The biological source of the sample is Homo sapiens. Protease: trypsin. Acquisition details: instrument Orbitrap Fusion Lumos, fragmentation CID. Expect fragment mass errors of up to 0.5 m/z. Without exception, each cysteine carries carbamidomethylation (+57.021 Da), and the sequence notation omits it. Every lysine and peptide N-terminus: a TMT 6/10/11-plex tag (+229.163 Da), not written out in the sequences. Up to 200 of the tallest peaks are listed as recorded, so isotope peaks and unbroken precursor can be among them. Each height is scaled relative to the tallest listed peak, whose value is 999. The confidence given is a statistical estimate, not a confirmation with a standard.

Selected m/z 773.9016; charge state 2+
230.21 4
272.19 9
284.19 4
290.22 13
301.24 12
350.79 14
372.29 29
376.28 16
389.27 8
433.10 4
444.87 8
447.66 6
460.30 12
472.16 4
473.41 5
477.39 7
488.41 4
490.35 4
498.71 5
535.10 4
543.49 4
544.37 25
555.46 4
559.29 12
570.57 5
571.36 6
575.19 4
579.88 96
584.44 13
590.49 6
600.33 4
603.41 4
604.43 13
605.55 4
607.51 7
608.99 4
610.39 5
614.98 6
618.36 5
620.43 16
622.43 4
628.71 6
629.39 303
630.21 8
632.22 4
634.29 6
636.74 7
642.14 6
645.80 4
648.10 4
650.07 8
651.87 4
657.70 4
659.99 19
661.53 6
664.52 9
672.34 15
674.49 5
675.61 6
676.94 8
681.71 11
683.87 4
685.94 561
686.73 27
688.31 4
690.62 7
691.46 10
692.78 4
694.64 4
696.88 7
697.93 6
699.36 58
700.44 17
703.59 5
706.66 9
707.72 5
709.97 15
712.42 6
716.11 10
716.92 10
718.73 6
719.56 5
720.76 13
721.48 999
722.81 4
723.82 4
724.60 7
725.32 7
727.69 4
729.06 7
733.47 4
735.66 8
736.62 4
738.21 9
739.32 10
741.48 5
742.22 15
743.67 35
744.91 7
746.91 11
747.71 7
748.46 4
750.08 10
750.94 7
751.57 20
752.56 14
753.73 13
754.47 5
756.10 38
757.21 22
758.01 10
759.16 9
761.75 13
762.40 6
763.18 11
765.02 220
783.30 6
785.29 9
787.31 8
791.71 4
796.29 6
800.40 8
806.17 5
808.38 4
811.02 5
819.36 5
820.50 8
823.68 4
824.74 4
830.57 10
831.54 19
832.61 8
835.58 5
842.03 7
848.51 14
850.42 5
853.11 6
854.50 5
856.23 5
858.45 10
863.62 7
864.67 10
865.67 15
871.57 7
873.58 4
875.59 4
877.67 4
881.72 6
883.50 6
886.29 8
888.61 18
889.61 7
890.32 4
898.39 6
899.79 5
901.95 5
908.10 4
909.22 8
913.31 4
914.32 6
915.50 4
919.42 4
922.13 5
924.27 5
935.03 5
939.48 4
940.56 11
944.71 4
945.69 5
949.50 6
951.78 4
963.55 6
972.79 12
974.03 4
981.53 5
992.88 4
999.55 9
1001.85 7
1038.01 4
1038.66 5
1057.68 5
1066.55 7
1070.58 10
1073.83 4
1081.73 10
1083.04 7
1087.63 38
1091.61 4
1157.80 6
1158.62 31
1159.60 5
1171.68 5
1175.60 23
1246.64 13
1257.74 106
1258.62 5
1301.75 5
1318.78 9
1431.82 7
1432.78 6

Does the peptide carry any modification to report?
No.

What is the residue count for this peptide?
The peptide is 14 residues long.

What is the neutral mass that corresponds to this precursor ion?
1545.789 Da, the result of (m/z minus 1.00728) times 2.

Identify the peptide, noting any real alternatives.
* AAPDDPSGFAVLAS [99%]

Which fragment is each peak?
precursor-H2O²⁺ = 765.02 | b11 = 1257.74 | b5 = 699.36 | b9 = 1087.63 | b10 = 1158.62 | b2 = 372.29 | y12 = 1175.60 | b5 iso1 = 700.44 | b10 iso1 = 1159.60 | b11 iso1 = 1258.62

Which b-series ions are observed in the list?
b2, b5, b9, b10 and b11.

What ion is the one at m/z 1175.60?
The ion y12 accounts for m/z 1175.60: the last 12 residues (PDDPSGFAVLAS), charge 1+.